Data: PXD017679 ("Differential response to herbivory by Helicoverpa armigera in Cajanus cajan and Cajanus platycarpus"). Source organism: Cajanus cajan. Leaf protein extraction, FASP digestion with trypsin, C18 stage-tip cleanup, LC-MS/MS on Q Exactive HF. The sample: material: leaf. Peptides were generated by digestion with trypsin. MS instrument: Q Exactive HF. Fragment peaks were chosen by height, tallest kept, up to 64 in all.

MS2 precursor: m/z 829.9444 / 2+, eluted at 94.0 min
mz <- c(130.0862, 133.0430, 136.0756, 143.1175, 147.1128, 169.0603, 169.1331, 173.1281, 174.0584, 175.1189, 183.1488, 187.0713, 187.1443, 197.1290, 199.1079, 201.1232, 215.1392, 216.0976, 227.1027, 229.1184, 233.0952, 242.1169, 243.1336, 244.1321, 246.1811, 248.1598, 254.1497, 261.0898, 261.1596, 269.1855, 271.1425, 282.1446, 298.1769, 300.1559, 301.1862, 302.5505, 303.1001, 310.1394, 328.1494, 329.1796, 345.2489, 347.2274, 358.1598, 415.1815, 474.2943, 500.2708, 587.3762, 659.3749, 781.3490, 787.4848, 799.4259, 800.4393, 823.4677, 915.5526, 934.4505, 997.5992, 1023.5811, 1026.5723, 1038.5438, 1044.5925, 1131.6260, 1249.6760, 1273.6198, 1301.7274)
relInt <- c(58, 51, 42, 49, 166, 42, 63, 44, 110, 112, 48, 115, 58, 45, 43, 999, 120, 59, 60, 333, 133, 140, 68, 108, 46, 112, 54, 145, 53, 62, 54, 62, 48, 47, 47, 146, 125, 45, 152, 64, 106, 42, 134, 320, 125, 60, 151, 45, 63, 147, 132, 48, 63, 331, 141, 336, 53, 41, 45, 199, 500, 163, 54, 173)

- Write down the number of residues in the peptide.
  16 amino acid residues.

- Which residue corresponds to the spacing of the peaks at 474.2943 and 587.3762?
  The spacing of 113.0819 matches leucine or isoleucine (L/I), whose residue mass is 113.0841.

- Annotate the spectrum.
  201.1232 -> a2; 1131.6260 -> y11; 229.1184 -> b2; 915.5526 -> y9; 415.1815 -> b4; 1044.5925 -> y10; 1301.7274 -> y13; 147.1128 -> y1; 587.3762 -> y5; 787.4848 -> y7; 358.1598 -> b3; 474.2943 -> y4; 215.1392 -> int. IE-CO; 187.0713 -> int. EG; 345.2489 -> y3; 243.1336 -> int. IE; 329.1796 -> int. GASI; 282.1446 -> int. IEG-H2O; 216.0976 -> int. GAS; 130.0862 -> y1-NH3; 300.1559 -> int. IEG; 246.1811 -> y2; 169.0603 -> int. EG-H2O; 1026.5723 -> y10-H2O

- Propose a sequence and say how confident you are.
  DIEGLSEGASIIEVVK (0.99)

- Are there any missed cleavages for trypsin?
  Missed cleavages: none.

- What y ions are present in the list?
  y1, y2, y3, y4, y5, y7, y9, y10, y11 and y13.

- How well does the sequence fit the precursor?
  The calculated value is m/z 829.9460, and the resulting error is -1.9 ppm.

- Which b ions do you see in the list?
  b2, b3 and b4.